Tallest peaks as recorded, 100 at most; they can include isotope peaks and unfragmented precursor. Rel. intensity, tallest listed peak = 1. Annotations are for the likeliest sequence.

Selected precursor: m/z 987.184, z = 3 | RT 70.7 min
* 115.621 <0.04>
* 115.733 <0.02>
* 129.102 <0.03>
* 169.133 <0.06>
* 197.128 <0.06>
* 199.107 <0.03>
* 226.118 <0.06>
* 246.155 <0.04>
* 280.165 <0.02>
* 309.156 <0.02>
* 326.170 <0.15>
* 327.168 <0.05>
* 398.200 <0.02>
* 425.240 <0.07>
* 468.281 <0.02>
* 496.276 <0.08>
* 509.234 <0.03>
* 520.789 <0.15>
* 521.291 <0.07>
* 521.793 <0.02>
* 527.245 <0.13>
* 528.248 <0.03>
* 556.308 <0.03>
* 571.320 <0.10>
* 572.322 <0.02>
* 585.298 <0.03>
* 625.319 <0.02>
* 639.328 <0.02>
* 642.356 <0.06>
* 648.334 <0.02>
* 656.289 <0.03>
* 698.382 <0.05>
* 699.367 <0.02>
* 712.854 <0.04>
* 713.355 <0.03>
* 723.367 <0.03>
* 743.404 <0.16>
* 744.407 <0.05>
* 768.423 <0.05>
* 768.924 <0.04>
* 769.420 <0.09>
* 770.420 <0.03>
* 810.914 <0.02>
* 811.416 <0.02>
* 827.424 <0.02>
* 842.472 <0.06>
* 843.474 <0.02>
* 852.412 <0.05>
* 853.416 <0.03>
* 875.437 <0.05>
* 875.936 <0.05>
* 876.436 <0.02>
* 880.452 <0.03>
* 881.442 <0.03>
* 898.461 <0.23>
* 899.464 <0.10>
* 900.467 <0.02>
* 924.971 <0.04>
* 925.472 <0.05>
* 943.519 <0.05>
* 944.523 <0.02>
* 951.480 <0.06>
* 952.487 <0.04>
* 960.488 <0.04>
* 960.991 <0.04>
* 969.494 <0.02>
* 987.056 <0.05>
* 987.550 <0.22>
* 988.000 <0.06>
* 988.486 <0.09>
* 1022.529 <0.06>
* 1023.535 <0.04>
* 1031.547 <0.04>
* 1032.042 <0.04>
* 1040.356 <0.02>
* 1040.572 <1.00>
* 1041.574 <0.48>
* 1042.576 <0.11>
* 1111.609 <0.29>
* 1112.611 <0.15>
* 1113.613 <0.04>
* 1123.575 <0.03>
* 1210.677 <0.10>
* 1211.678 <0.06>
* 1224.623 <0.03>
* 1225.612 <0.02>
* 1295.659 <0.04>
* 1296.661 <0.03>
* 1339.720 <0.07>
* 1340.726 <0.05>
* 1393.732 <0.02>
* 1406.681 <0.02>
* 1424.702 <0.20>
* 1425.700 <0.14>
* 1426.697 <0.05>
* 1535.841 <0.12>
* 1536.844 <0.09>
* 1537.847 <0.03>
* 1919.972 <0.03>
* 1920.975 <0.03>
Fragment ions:
169.133,int PV-CO
197.128,int PV
199.107,int PT
226.118,int PQ
246.155,y2
309.156,int PQT-H2O
326.170,int EPV
327.168,int PQT
398.200,int PQTA
425.240,int PVEV
496.276,int PVEVA
520.789,y10 2+
521.291,y10 2+ M+1
521.793,y10 2+ M+2
527.245,int PQTAE
528.248,int PQTAE M+1
556.308,y11 2+
571.320,y5
572.322,y5 M+1
585.298,b5
639.328,b12-H2O 2+
642.356,y6
648.334,b12 2+
698.382,b6
712.854,b13 2+
713.355,b13 2+ M+1
743.404,y7
744.407,y7 M+1
768.423,y15 2+
768.924,y15 2+ M+1
769.420,b7
770.420,b7 M+1
810.914,b15 2+
811.416,b15 2+ M+1
842.472,y8
843.474,y8 M+1
875.437,b16 2+
875.936,b16 2+ M+1
876.436,b16 2+ M+2
880.452,b8-H2O
881.442,b8-NH3
898.461,b8
899.464,b8 M+1
900.467,b8 M+2
924.971,b17 2+
925.472,b17 2+ M+1
943.519,y9
944.523,y9 M+1
951.480,b18-H2O 2+
960.488,b18 2+
960.991,b18 2+ M+1
1022.529,y20-H2O 2+
1031.547,y20 2+
1032.042,y20 2+ M+1
1040.572,y10
1041.574,y10 M+1
1042.576,y10 M+2
1111.609,y11
1112.611,y11 M+1
1113.613,y11 M+2
1123.575,b10
1210.677,y12
1211.678,y12 M+1
1224.623,b11
1295.659,b12
1296.661,b12 M+1
1339.720,y13
1340.726,y13 M+1
1406.681,b13-H2O
1424.702,b13
1425.700,b13 M+1
1426.697,b13 M+2
1535.841,y15
1536.844,y15 M+1
1537.847,y15 M+2
1919.972,b18
1920.975,b18 M+1
Putative peptide: AKQQELAEPQTAEPVEVAPTVTAPVEAR
P(correct): 0.99
Lower-ranked matches: none close
Elemental formula: C128H211N35O45 | Intensity explained: 87% | Neutral mass: 2958.530 Da | Order not fixed by the main ion series: A1-E5, P9-Q10, P14-V15, P24-E26, A27-R28

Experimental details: Digestion protease: trypsin. Tandem mass spectra were obtained on Orbitrap Exploris 480 by means of HCD fragmentation.